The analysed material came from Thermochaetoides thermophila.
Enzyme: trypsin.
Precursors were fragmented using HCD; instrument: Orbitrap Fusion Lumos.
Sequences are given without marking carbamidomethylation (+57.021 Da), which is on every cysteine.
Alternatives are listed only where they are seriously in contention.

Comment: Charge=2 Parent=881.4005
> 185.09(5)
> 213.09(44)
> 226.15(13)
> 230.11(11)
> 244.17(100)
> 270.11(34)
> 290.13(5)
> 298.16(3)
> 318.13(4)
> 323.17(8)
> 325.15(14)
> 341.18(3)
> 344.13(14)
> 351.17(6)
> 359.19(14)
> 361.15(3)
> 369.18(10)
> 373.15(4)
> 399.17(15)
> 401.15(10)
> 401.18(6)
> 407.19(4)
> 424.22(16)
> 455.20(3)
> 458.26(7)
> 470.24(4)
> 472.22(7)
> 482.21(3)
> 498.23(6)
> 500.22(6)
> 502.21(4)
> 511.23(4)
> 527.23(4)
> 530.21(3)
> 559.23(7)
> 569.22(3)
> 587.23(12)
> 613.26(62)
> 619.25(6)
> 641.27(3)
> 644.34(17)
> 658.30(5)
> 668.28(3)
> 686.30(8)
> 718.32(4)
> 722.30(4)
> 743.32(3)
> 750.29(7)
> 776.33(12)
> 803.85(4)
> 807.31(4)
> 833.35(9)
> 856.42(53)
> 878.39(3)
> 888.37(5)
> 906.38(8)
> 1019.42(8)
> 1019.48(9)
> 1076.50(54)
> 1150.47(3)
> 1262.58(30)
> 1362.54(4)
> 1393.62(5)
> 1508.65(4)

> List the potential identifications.
- VGPDMWGYPDWVDPK	0.99

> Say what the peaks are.
244.17 y2, 359.19 y3, 458.26 y4, 644.34 y5, 856.42 y7, 1019.48 y8, 1076.50 y9, 1262.58 y10, 1393.62 y11, 1508.65 y12, 369.18 b4, 500.22 b5, 686.30 b6, 743.32 b7, 906.38 b8, 341.18 y3-H2O, 351.17 b4-H2O, 482.21 b5-H2O, 668.28 b6-H2O, 888.37 b8-H2O, 226.15 a3, 472.22 a5, 658.30 a6, 878.39 a8, 185.09 PD-CO internal, 213.09 PD internal, 270.11 GPD internal, 290.13 MW-CO internal, 318.13 MW internal, 344.13 PDM internal, 399.17 PDW internal, 401.15 GPDM internal, 401.18 DWV internal, 498.23 PDWV internal, 530.21 PDMW internal, 587.23 PDMWG internal, 613.26 PDWVD internal, 750.29 PDMWGY internal

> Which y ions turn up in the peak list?
y2, y3, y4, y5, y7, y8, y9, y10, y11 and y12.